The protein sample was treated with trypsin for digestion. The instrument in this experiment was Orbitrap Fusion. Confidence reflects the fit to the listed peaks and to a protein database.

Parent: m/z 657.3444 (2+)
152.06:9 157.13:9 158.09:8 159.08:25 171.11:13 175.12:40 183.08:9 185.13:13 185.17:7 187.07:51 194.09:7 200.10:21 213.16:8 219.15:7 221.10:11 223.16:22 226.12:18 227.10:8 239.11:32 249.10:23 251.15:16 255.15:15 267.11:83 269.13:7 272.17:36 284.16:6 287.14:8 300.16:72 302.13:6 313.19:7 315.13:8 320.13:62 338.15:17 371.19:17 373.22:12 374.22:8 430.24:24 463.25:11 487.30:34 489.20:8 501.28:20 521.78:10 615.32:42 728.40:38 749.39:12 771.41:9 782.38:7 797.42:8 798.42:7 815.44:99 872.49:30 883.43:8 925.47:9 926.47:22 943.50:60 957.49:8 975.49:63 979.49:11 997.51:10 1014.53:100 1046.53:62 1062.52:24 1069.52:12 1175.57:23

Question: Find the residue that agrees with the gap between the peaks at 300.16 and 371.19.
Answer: The gap is 71.03, which matches alanine (A), residue mass 71.04.

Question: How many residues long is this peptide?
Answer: The peptide is 13 residues long.

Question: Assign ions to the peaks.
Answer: 175.12 = y1, 272.17 = y2, 373.22 = y3, 430.24 = y4, 501.28 = y5, 615.32 = y6, 728.40 = y7, 815.44 = y8, 943.50 = y9, 1014.53 = y10, 187.07 = b2, 300.16 = b3, 371.19 = b4, 158.09 = y1-17, 255.15 = y2-17, 797.42 = y8-18, 798.42 = y8-17, 926.47 = y9-17, 463.25 = y9-18^2, 997.51 = y10-17, 159.08 = a2, 157.13 = internal-AI-28, 185.13 = internal-AI, 200.10 = internal-AQ, 269.13 = internal-AQS-18, 287.14 = internal-AQS, 313.19 = internal-IAQ

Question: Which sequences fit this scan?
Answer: DAIAQSLNAGTPR
Match probability: 99%
Next best: none
Probably mixed in: HEAPEFDIAAGR [z=2] - 267.11 = b2, 338.15 = b3, 374.22 = y4, 487.30 = y5, 749.39 = y7, 975.49 = y9, 1046.53 = y10, 1175.57 = y11